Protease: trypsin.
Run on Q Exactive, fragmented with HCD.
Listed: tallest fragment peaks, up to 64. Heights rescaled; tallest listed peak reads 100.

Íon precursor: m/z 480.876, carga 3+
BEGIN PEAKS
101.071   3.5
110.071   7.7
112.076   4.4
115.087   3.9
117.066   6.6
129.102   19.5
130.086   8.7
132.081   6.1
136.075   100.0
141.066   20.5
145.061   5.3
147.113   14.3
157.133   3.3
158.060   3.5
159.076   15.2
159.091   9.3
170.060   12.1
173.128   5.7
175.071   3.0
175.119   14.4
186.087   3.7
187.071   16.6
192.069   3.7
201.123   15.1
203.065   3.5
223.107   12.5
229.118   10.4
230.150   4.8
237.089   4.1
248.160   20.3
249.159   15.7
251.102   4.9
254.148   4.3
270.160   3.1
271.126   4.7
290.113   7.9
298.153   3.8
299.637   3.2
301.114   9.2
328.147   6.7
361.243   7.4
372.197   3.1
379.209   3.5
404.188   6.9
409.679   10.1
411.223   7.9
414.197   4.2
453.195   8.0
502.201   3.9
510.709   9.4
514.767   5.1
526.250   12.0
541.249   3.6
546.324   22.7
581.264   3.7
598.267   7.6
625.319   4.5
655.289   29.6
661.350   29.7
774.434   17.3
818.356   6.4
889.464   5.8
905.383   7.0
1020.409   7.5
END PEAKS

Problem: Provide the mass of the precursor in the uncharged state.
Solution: Taking the proton mass 1.00728 off the m/z and then multiplying by 3 gives 1439.606 Da.

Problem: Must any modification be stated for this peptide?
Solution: Negative.

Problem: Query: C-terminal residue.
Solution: Arginine (R).

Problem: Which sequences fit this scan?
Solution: GSYIDSYGGHNDR
How sure: high, 99%

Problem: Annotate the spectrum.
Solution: 136.075 = imm Y; 655.289 = y6+; 175.119 = y1+; 409.679 = y7++; 510.709 = y9++; 453.195 = y8++; 290.113 = b3-H2O+; 110.071 = imm H; 598.267 = y5+; 1020.409 = y9+; 905.383 = y8+; 404.188 = y3+; 328.147 = y6++; 117.066 = a2+; 818.356 = y7+; 145.061 = b2+; 271.126 = y4++; 502.201 = y9-NH3++; 541.249 = y4+; 299.637 = y5++

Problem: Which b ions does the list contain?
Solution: b2.

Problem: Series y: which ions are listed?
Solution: y1, y3, y4, y5, y6, y7, y8 and y9.

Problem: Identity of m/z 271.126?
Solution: The peak at m/z 271.126 comes from y4++, that is, the last 4 residues (HNDR), charge 2+.